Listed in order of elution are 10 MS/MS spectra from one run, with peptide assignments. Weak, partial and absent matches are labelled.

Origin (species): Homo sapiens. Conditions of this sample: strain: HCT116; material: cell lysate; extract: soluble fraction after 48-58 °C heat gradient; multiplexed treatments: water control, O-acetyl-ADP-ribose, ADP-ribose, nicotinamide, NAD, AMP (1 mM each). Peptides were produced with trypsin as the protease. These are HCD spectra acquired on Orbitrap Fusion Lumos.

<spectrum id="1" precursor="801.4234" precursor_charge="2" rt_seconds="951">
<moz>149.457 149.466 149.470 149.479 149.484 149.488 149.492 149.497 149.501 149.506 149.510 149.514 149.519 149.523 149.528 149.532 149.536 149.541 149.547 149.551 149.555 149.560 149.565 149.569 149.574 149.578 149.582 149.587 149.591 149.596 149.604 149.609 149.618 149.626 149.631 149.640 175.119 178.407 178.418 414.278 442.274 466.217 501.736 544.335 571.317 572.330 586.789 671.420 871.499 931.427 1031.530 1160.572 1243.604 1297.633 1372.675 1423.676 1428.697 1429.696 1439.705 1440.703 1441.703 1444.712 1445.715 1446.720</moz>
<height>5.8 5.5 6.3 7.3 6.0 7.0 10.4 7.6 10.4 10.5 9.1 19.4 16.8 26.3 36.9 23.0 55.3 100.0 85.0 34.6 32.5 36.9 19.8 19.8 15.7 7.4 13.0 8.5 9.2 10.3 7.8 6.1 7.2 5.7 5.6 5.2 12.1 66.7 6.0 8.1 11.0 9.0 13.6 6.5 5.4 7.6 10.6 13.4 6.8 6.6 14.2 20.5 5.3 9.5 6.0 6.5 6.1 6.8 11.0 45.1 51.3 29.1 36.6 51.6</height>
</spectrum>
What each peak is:
m/z 175.119: y1
m/z 671.420: y7
m/z 871.499: y9
m/z 1031.530: y10
m/z 1160.572: y11
m/z 442.274: b1
m/z 571.317: b2
m/z 931.427: b5
m/z 501.736: b6++
m/z 586.789: b8++
m/z 1243.604: b9
m/z 414.278: a1
Potential peptides:
* (tmtpro)-HEC(cam)AEALGAIAR (highly likely, 90%)
Matched intensity: 11%; Bond coverage: 8 of 11; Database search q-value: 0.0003; Stretches of unproven order: A4-E5, L7-G8, I10-A11

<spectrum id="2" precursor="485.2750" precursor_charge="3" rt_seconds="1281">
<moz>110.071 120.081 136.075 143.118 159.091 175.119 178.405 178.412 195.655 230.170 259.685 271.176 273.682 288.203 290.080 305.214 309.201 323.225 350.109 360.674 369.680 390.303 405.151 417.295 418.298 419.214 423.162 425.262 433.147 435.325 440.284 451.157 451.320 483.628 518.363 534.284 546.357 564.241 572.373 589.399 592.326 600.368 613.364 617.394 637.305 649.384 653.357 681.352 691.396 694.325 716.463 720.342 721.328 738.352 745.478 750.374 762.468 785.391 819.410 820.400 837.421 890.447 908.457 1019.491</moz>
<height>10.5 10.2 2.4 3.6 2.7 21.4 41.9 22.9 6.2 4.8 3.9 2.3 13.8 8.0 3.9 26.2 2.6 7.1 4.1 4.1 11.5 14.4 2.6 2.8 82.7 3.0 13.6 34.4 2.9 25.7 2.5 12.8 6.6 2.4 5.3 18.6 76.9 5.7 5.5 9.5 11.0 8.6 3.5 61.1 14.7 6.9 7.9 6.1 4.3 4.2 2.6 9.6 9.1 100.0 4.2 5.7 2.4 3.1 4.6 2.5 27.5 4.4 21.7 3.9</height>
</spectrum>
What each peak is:
m/z 175.119: y1
m/z 288.203: y2
m/z 425.262: y3
m/z 637.305: y5
m/z 738.352: y6
m/z 369.680: y6++
m/z 837.421: y7
m/z 419.214: y7++
m/z 908.457: y8
m/z 418.298: b1
m/z 546.357: b2
m/z 617.394: b3
m/z 716.463: b4
m/z 271.176: y2-NH3
m/z 720.342: y6-H2O
m/z 721.328: y6-NH3
m/z 360.674: y6-H2O++
m/z 819.410: y7-H2O
m/z 820.400: y7-NH3
m/z 890.447: y8-H2O
m/z 1019.491: y9-NH3
m/z 600.368: b3-NH3
m/z 390.303: a1
m/z 518.363: a2
m/z 589.399: a3
m/z 350.109: D(-h2o)DH internal
m/z 451.157: TD(-h2o)DH internal
m/z 110.071: Imm-H
m/z 305.214: cleaved tag
Potential peptides:
* (tmtpro)-LQAVTD(-h2o)DHIR (about even, 45%)
* (tmtpro)-LQAVTDD(-h2o)HIR (about even, 45%)
* none of these (less likely, 10%)

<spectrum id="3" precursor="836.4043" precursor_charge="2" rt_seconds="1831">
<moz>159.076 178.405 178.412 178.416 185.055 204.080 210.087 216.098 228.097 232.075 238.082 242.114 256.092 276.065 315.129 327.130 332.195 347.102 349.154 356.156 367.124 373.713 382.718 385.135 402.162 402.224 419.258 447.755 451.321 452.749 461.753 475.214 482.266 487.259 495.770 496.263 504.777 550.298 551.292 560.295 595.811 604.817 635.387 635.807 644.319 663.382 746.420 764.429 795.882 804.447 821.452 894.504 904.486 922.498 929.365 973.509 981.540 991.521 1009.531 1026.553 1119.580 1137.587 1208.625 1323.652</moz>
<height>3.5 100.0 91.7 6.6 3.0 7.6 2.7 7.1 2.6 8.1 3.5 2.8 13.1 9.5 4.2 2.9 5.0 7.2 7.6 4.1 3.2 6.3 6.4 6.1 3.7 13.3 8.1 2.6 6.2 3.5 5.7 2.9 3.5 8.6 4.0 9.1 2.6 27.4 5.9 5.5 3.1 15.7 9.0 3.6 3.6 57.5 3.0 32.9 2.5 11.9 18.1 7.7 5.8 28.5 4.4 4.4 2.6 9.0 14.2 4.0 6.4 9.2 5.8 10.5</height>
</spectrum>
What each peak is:
m/z 349.154: y3
m/z 419.258: b1
m/z 550.298: b2
m/z 663.382: b3
m/z 764.429: b4
m/z 821.452: b5
m/z 922.498: b6
m/z 1009.531: b7
m/z 1137.587: b8
m/z 1208.625: b9
m/z 1323.652: b10
m/z 746.420: b4-H2O
m/z 904.486: b6-H2O
m/z 991.521: b7-H2O
m/z 1119.580: b8-H2O
m/z 635.387: a3
m/z 894.504: a6
m/z 981.540: a7
m/z 315.129: QAD internal
m/z 347.102: ADC(cam) internal
m/z 402.162: SQAD internal
Potential peptides:
* (tmtpro)-NMITGTSQADC(cam)AV (almost certain, 99%)
Matched intensity: 40%; Bond coverage: 10 of 12; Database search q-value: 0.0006; Stretches of unproven order: C11-V13

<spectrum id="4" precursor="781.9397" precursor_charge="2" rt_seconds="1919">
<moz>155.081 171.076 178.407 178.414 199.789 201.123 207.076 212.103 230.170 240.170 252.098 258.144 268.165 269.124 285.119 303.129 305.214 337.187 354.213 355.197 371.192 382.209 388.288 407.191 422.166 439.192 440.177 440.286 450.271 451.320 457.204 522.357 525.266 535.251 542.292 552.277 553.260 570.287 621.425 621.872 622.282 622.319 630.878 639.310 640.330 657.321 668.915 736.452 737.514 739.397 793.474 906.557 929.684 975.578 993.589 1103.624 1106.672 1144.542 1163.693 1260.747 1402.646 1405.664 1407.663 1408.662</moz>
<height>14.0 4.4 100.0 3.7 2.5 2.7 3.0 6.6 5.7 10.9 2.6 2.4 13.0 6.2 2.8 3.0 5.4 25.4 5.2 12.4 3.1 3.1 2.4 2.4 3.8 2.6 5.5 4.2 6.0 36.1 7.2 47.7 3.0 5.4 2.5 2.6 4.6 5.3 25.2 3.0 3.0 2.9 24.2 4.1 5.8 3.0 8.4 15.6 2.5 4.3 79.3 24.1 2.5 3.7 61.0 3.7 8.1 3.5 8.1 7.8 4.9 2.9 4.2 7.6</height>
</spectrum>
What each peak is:
m/z 451.320: y1
m/z 522.357: y2
m/z 621.425: y3
m/z 736.452: y4
m/z 793.474: y5
m/z 906.557: y6
m/z 993.589: y7
m/z 1106.672: y8
m/z 1163.693: y9
m/z 1260.747: y10
m/z 630.878: y10++
m/z 303.129: b3
m/z 457.204: b5
m/z 570.287: b6
m/z 657.321: b7
m/z 975.578: y7-H2O
m/z 621.872: y10-H2O++
m/z 171.076: b2-H2O
m/z 285.119: b3-H2O
m/z 439.192: b5-H2O
m/z 440.177: b5-NH3
m/z 552.277: b6-H2O
m/z 553.260: b6-NH3
m/z 639.310: b7-H2O
m/z 542.292: a6
m/z 155.081: PG internal
m/z 201.123: IS internal
m/z 212.103: NP internal
m/z 258.144: GIS internal
m/z 268.165: PGI internal
m/z 269.124: NPG internal
m/z 355.197: PGIS internal
m/z 382.209: NPGI internal
m/z 305.214: cleaved tag
Potential peptides:
* STNPGISIGDVAK(tmtpro) (almost certain, 99%)
Matched intensity: 65%; Bond coverage: 10 of 12; Stretches of unproven order: S1-N3

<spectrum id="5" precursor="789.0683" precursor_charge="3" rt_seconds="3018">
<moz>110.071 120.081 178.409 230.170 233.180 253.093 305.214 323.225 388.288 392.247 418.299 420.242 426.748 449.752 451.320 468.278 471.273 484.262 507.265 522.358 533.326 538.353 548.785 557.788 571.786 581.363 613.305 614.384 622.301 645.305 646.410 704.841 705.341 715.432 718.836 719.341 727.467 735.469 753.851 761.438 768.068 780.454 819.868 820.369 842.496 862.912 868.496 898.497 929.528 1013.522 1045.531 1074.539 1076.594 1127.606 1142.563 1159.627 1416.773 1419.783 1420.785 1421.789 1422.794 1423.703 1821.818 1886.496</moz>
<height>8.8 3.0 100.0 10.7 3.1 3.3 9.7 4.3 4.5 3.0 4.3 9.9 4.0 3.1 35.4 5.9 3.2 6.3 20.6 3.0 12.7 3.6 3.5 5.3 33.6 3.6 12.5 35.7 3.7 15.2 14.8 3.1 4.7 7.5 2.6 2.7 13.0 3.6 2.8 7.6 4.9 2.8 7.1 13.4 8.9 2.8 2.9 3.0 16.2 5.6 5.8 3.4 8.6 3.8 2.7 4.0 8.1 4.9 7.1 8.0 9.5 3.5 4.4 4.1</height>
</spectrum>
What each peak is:
m/z 451.320: y1
m/z 614.384: y2
m/z 727.467: y3
m/z 842.496: y4
m/z 929.528: y5
m/z 1076.594: y6
m/z 420.242: b1
m/z 533.326: b2
m/z 646.410: b3
m/z 761.438: b4
m/z 898.497: b5
m/z 449.752: b5++
m/z 1013.522: b6
m/z 507.265: b6++
m/z 1142.563: b7
m/z 571.786: b7++
m/z 645.305: b8++
m/z 718.836: b9++
m/z 819.868: b11++
m/z 1159.627: y7-CH4SO
m/z 392.247: a1
m/z 253.093: S(fo)H internal
m/z 110.071: Imm-H
m/z 120.081: Imm-F
m/z 305.214: cleaved tag
m/z 719.341: b9++ isotope
m/z 820.369: b11++ isotope
Potential peptides:
* (tmtpro)-DLIS(fo)HDEM(ox)FSDIYK(tmtpro) (highly likely, 90%)
Matched intensity: 52%; Bond coverage: 13 of 13; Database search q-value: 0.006; Stretches of unproven order: none

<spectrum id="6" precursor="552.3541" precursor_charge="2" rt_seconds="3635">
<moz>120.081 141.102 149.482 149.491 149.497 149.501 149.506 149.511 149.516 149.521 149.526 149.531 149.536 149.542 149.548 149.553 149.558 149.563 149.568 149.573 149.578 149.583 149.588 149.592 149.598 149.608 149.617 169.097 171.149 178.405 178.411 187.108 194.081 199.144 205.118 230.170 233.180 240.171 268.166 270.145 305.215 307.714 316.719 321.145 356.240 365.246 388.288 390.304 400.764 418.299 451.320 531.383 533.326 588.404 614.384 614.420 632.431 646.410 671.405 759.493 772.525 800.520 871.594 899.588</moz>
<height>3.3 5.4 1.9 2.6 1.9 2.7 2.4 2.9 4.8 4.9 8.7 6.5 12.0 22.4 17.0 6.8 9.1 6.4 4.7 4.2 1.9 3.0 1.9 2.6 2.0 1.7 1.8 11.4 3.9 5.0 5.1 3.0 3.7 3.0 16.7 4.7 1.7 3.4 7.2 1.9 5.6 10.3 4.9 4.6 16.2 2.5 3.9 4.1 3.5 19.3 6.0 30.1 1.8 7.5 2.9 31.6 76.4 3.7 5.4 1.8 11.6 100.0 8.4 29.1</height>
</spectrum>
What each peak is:
m/z 205.118: y2
m/z 418.299: b1
m/z 531.383: b2
m/z 632.431: b3
m/z 800.520: b5
m/z 899.588: b6
m/z 187.108: y2-H2O
m/z 614.420: b3-H2O
m/z 390.304: a1
m/z 772.525: a5
m/z 871.594: a6
m/z 141.102: PA-CO internal
m/z 169.097: PA internal
m/z 171.149: VV-CO internal
m/z 199.144: VV internal
m/z 268.166: PAV internal
m/z 270.145: TPA internal
m/z 305.215: cleaved tag
Potential peptides:
* (tmtpro)-LITPAVVS (highly likely, 95%)
Matched intensity: 61%; Bond coverage: 5 of 7; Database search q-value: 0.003; Stretches of unproven order: P4-A5, V7-S8

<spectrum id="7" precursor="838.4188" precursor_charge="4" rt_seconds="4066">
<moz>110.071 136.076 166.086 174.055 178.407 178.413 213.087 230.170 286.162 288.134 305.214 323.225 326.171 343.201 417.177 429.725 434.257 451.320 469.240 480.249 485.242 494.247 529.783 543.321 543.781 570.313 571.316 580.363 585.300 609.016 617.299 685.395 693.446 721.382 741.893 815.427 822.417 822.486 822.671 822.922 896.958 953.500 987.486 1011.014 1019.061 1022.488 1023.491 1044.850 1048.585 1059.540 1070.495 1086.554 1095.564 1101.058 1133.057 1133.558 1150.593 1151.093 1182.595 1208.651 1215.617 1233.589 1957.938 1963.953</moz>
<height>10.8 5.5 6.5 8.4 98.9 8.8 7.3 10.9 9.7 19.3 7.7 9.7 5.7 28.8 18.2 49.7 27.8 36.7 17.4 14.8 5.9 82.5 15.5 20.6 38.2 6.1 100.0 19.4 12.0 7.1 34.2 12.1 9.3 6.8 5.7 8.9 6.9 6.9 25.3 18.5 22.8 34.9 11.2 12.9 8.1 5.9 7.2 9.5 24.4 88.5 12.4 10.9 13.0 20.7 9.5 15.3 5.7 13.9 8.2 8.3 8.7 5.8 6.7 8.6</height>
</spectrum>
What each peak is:
m/z 451.320: y1
m/z 580.363: y2
m/z 693.446: y3
m/z 822.486: y4
m/z 1048.585: y6
m/z 741.893: y9++
m/z 815.427: y10++
m/z 896.958: y11++
m/z 953.500: y12++
m/z 1011.014: y13++
m/z 1059.540: y14++
m/z 1133.057: y15++
m/z 1182.595: y16++
m/z 434.257: b1
m/z 571.316: b2
m/z 286.162: b2++
m/z 429.725: b4++
m/z 987.486: b5
m/z 494.247: b5++
m/z 1086.554: b6
m/z 543.781: b6++
m/z 1233.589: b7
m/z 617.299: b7++
m/z 1101.058: y15-CH4SO++
m/z 1150.593: y16-CH4SO++
m/z 485.242: b5-H2O++
m/z 543.321: a2
m/z 822.417: p-CH4SO++++
m/z 213.087: PD internal
m/z 288.134: PW(kyn) internal
m/z 326.171: PDL internal
m/z 417.177: PW(kyn)E internal
m/z 110.071: Imm-H
m/z 136.076: Imm-Y
m/z 305.214: cleaved tag
m/z 822.671: p-CH4SO++++ isotope
m/z 822.922: p-CH4SO++++ 2nd isotope
m/z 1133.558: y15++ isotope
m/z 1151.093: y16-CH4SO++ isotope
Potential peptides:
* (tmtpro)-EHPW(kyn)EVM(ox)PDLYFYRDPEEIEK(tmtpro) (highly likely, 90%)
Matched intensity: 71%; Bond coverage: 16 of 20; Stretches of unproven order: P3-W4, Y13-D15, P16-E17

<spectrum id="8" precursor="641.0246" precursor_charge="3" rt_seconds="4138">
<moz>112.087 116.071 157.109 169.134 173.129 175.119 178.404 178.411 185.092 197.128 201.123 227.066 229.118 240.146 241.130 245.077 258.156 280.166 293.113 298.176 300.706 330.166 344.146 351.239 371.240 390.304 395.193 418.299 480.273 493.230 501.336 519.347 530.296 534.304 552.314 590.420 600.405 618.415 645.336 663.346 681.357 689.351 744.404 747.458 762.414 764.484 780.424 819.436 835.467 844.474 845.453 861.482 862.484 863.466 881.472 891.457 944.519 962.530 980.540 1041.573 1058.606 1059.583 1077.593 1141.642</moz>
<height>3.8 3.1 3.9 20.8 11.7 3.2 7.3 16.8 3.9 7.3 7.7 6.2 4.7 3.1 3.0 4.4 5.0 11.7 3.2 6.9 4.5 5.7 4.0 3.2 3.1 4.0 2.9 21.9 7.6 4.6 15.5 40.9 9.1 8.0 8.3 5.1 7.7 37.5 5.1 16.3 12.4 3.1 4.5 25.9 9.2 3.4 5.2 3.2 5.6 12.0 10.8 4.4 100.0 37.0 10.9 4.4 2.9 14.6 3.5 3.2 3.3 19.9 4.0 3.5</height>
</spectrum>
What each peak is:
m/z 175.119: y1
m/z 258.156: y2
m/z 371.240: y3
m/z 534.304: y4
m/z 663.346: y5
m/z 762.414: y6
m/z 863.466: y7
m/z 962.530: y8
m/z 1059.583: y9
m/z 530.296: y9++
m/z 418.299: b1
m/z 519.347: b2
m/z 618.415: b3
m/z 747.458: b4
m/z 862.484: b5
m/z 1058.606: b7
m/z 157.109: y1-H2O
m/z 240.146: y2-H2O
m/z 241.130: y2-NH3
m/z 645.336: y5-H2O
m/z 744.404: y6-H2O
m/z 845.453: y7-H2O
m/z 944.519: y8-H2O
m/z 1041.573: y9-H2O
m/z 501.336: b2-H2O
m/z 600.405: b3-H2O
m/z 844.474: b5-H2O
m/z 1141.642: b8-H2O
m/z 390.304: a1
m/z 590.420: a3
m/z 169.134: PV-CO internal
m/z 173.129: TV-CO internal
m/z 197.128: PV internal
m/z 201.123: TV internal
m/z 227.066: ED-H2O internal
m/z 229.118: VE internal
m/z 245.077: ED internal
m/z 280.166: PVT-H2O internal
m/z 293.113: EY internal
m/z 298.176: PVT internal
m/z 330.166: TVE internal
m/z 344.146: VED internal
m/z 493.230: TVEY internal
m/z 689.351: PVTVEY internal
m/z 112.087: Imm-R-NH3
Potential peptides:
* (tmtpro)-LTVEDPVTVEYIT(-h2o)R (highly likely, 90%)
Matched intensity: 83%; Bond coverage: 13 of 13; Stretches of unproven order: none

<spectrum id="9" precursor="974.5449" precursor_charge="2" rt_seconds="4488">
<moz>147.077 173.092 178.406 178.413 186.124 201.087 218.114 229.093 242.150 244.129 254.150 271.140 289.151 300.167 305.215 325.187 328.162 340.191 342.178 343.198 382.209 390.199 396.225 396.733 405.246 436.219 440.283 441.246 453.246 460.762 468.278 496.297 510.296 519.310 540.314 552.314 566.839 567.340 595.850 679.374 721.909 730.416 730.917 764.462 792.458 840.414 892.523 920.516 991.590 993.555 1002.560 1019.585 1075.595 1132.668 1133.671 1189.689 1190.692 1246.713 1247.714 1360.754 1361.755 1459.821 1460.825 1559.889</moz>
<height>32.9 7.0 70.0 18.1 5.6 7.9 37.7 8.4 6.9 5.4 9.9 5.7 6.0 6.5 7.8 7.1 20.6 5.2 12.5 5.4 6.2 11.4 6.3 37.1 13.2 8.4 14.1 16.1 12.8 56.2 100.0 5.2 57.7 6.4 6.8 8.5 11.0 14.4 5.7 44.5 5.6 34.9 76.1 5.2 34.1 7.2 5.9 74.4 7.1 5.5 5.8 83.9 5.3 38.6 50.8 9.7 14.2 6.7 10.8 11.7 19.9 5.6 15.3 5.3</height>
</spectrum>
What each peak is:
m/z 147.077: y1
m/z 218.114: y2
m/z 289.151: y3
m/z 390.199: y4
m/z 468.278: b1
m/z 679.374: b3
m/z 792.458: b4
m/z 920.516: b5
m/z 1019.585: b6
m/z 1132.668: b7
m/z 1189.689: b8
m/z 1246.713: b9
m/z 1360.754: b10
m/z 1459.821: b11
m/z 201.087: y2-NH3
m/z 271.140: y3-H2O
m/z 1002.560: b6-NH3
m/z 440.283: a1
m/z 764.462: a4
m/z 892.523: a5
m/z 991.590: a6
m/z 173.092: TA internal
m/z 229.093: GGN internal
m/z 242.150: LQ internal
m/z 244.129: TAA internal
m/z 325.187: PNL internal
m/z 328.162: GGNV internal
m/z 342.178: IGGN internal
m/z 343.198: VTAA internal
m/z 453.246: PNLQ internal
m/z 552.314: PNLQV internal
m/z 305.215: cleaved tag
m/z 1133.671: b7 isotope
m/z 1190.692: b8 isotope
Potential peptides:
* (tmtpro)-YPNLQVIGGNVVTAAQ (almost certain, 99%)
Matched intensity: 56%; Bond coverage: 14 of 15; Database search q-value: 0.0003; Stretches of unproven order: P2-N3

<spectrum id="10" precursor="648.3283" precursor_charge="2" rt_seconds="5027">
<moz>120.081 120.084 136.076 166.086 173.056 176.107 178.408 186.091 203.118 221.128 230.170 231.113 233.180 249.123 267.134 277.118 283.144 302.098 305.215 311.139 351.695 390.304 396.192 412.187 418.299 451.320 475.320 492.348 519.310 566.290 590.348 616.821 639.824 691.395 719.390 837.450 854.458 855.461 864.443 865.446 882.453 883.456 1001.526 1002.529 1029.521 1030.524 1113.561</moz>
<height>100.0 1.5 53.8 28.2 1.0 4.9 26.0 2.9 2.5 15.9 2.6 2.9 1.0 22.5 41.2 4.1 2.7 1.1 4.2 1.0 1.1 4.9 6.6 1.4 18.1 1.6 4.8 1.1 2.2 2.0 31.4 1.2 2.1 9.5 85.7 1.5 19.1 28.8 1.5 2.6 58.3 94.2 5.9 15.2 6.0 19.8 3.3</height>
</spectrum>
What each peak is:
m/z 166.086: y1
m/z 267.134: y2
m/z 418.299: b1
m/z 475.320: b2
m/z 590.348: b3
m/z 719.390: b4
m/z 882.453: b5
m/z 1029.521: b6
m/z 249.123: y2-H2O
m/z 396.192: y3-H2O
m/z 864.443: b5-H2O
m/z 390.304: a1
m/z 691.395: a4
m/z 854.458: a5
m/z 1001.526: a6
m/z 173.056: GD internal
m/z 283.144: YF-CO internal
m/z 302.098: GDE internal
m/z 311.139: YF internal
m/z 412.187: YFT internal
m/z 120.081: Imm-F
m/z 136.076: Imm-Y
m/z 305.215: cleaved tag
Potential peptides:
* (tmtpro)-IGDEYFTF (almost certain, 99%)
Matched intensity: 68%; Bond coverage: 7 of 7; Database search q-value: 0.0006; Stretches of unproven order: none